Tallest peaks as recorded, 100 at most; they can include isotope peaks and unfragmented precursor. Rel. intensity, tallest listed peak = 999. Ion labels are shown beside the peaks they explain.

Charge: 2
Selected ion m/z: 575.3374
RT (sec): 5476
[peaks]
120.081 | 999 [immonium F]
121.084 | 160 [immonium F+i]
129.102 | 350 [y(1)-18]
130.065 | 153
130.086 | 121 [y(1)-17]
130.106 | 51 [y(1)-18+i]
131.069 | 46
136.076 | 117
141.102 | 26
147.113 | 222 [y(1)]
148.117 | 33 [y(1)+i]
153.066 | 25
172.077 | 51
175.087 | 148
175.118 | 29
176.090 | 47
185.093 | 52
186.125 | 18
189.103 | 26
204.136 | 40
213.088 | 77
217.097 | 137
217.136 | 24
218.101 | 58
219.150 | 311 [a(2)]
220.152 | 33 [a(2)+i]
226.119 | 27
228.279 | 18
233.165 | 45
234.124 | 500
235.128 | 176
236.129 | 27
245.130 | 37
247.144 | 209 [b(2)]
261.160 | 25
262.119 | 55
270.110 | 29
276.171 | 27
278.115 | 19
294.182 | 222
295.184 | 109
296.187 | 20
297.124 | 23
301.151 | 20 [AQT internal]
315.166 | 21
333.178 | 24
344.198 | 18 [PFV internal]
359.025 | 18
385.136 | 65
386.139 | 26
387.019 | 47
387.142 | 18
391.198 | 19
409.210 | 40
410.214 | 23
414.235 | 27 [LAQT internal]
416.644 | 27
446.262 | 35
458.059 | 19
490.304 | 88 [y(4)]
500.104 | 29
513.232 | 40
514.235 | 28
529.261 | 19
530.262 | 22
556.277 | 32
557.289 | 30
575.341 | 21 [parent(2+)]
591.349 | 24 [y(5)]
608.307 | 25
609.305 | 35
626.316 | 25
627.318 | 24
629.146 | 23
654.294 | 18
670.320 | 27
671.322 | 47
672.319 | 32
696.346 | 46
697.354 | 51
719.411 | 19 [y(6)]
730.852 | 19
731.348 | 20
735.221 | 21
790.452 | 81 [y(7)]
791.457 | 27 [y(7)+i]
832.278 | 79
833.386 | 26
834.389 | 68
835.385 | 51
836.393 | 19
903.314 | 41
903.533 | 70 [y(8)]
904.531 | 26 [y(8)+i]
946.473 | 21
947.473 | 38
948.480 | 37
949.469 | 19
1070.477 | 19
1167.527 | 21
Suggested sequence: VFLAQTPFVK
Estimated probability: 90%
Also possible: VFLAQTPVFK, 5%
The peaks leave doubt about the order of one residue pair.
Error: +0.8 ppm | Explained intensity: 43% | Bonds covered: 6 of 9 | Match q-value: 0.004 | Stretches of unproven order: V1-F2, P7-V9

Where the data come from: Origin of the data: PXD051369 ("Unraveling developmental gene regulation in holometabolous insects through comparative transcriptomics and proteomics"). The biological material was derived from Bombyx mori. Experimental condition: material: whole animal; time: egg, freshly laid (white); stage: egg. Enzymatic digestion was performed using trypsin. Acquired on Orbitrap Exploris 480 with HCD.